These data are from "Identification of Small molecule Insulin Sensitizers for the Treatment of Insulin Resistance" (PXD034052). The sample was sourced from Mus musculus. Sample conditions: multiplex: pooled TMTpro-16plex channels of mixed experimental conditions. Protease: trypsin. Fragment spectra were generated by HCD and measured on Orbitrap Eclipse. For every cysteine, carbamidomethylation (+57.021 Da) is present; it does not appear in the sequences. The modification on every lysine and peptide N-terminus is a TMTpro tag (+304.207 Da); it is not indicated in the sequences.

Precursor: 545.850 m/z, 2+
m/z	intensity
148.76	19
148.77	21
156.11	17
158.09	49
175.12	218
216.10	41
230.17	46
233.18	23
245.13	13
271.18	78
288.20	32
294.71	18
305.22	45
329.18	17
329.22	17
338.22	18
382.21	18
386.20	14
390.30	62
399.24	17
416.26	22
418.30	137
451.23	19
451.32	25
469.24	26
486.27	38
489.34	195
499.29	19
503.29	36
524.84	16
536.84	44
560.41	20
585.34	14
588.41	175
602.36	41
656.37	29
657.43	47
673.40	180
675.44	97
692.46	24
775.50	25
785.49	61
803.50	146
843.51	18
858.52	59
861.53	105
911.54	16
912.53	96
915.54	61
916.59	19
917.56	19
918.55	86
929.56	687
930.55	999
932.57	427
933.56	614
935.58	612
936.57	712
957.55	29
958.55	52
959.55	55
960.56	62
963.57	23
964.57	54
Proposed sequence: IAVSQLR
ID confidence: 99%
Chemical formula: C42[13C]7H88N12[15N]2O13; Monoisotopic mass: 1089.6831 Da; Matched intensity: 26%; Protein: Lon protease homolog, mitochondrial (Lonp1, Q8CGK3); Taxon: Mus musculus; Measured neutral mass: 1089.685 Da; Cleavage: one end was not made by the enzyme; Order not fixed by the main ion series: none
Marked peaks:
148.76	19	none
148.77	21	none
156.11	17	none
158.09	49	y1-NH3
175.12	218	y1
216.10	41	none
230.17	46	none
233.18	23	none
245.13	13	none
271.18	78	y2-NH3
288.20	32	y2
294.71	18	none
305.22	45	cleaved tag
329.18	17	int. SQL
329.22	17	none
338.22	18	none
382.21	18	none
386.20	14	int. AVSQ
390.30	62	a1
399.24	17	y3-NH3
416.26	22	y3
418.30	137	b1
451.23	19	none
451.32	25	none
469.24	26	none
486.27	38	y4-NH3
489.34	195	b2
499.29	19	none
503.29	36	y4
524.84	16	none
536.84	44	p-H2O^2+
560.41	20	a3
585.34	14	y5-NH3
588.41	175	b3
602.36	41	y5
656.37	29	y6-NH3
657.43	47	b4-H2O
673.40	180	y6
675.44	97	b4
692.46	24	none
775.50	25	a5
785.49	61	b5-H2O
803.50	146	b5
843.51	18	none
858.52	59	none
861.53	105	none
911.54	16	none
912.53	96	none
915.54	61	none
916.59	19	b6
917.56	19	none
918.55	86	none
929.56	687	none
930.55	999	none
932.57	427	none
933.56	614	none
935.58	612	none
936.57	712	none
957.55	29	none
958.55	52	none
959.55	55	none
960.56	62	none
963.57	23	none
964.57	54	none